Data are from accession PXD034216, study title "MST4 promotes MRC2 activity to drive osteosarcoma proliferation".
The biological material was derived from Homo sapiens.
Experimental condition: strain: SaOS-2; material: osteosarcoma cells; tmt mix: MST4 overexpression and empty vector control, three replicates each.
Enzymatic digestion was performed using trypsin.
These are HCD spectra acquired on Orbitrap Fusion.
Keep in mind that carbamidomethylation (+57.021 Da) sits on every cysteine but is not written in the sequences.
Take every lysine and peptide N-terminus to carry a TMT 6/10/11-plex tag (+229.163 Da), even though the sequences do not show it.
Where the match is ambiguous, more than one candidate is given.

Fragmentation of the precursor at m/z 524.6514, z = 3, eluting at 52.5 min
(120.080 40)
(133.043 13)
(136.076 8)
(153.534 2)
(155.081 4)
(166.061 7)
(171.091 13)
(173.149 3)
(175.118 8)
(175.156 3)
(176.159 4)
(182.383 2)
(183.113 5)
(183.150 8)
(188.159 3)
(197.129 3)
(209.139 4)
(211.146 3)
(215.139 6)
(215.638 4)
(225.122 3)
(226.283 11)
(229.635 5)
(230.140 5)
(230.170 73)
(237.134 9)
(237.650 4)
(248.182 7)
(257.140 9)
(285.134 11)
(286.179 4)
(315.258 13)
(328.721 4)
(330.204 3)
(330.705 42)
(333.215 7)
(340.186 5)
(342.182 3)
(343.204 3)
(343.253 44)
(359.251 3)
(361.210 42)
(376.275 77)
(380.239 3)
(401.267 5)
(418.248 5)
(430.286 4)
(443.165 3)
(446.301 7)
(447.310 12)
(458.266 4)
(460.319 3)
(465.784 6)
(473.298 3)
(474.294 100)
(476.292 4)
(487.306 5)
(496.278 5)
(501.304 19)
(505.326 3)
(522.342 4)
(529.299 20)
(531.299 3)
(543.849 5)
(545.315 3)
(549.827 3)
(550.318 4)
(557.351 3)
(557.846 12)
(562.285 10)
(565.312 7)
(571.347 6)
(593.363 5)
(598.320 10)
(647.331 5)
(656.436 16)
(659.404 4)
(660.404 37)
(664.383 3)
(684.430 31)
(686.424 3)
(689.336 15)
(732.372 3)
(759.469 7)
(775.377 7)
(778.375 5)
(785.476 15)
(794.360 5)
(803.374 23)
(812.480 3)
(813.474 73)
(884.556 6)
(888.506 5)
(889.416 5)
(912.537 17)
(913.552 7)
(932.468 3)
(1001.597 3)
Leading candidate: LMPNKQNLR (prob. 75%)
Interpreted peaks: 175.118 y1+ | 1001.597 y6+ | 501.304 y6++ | 549.827 y7++ | 343.253 b1+ | 474.294 b2+ | 571.347 b3+ | 257.140 y4-NH3++ | 315.258 a1+ | 446.301 a2+ | 230.170 cleaved tag